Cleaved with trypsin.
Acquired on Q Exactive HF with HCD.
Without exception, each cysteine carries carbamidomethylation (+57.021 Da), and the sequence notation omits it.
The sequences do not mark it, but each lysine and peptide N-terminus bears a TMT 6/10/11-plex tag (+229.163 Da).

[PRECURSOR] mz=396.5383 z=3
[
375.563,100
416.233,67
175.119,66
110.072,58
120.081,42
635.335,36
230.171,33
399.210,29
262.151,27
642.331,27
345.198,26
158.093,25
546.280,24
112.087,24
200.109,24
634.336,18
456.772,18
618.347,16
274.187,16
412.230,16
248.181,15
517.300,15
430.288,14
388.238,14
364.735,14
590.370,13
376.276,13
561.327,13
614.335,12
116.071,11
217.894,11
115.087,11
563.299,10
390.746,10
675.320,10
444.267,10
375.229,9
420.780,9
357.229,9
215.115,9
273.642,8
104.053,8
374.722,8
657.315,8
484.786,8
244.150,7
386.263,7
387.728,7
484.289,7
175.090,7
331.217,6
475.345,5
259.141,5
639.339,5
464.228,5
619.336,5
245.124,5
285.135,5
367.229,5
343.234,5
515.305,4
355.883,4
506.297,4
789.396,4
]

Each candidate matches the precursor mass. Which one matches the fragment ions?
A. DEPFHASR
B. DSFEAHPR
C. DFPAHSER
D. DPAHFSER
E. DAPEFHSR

Answer: E
Compare the matched b and y ions: 3 for A, 2 for B, 3 for C, 4 for D and 11 for E.

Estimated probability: 99%
Assigned peaks:
416.23  b2
175.12  y1
110.07  Imm-H
120.08  Imm-F
230.17  whole tag
399.21  y3
262.15  y2
642.33  b4
345.20  b1
158.09  y1-NH3
546.28  y4
112.09  Imm-R-NH3
200.11  y3++
388.24  a2
614.34  a4
675.32  y5
273.64  y4++
657.32  y5-H2O
245.12  y2-NH3
285.14  internal-FH
789.40  b5